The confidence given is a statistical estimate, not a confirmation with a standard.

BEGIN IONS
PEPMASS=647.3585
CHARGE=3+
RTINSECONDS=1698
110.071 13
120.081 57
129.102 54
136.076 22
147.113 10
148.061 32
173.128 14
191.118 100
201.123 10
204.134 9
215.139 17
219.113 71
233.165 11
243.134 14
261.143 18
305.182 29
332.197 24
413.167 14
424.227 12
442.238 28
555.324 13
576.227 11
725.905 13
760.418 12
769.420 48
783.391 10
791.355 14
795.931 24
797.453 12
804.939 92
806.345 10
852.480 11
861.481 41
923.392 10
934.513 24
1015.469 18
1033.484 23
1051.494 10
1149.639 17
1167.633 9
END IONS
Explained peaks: {"147.113": "y1 +K", "204.134": "y2 +G", "305.182": "y3 +T", "442.238": "y4 +H", "555.324": "y5 +I", "797.453": "y7 +EI", "934.513": "y8 +H", "1149.639": "y10 +SK", "725.905": "y13^2+ +STL", "769.420": "y14^2+ +S", "804.939": "y15^2+ +A", "861.481": "y16^2+ +I", "219.113": "b2 +AF", "332.197": "b3 +I", "129.102": "y1-H2O", "424.227": "y4-H2O", "760.418": "y14-H2O^2+", "795.931": "y15-H2O^2+", "852.480": "y16-H2O^2+", "191.118": "a2", "173.128": "int(LS-CO)", "201.123": "int(LS)", "215.139": "int(TL)", "243.134": "int(EI)", "110.071": "immonium H", "120.081": "immonium F"}
Proposed sequence: AFIASSTLSKHEIIHTGK - near certain
Chemical formula: C87H142N24O26
Theoretical neutral mass: 1939.0527 Da
Precursor mass error: +0.5 ppm
Explained intensity: 78%
Backbone bonds with an ion: 12 of 17
Neutral mass: 1939.054 Da

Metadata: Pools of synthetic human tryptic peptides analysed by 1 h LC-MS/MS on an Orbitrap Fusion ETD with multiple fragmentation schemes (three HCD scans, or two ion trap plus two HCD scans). For these spectra the fragmentation method was HCD. The sample consists of synthetic peptides.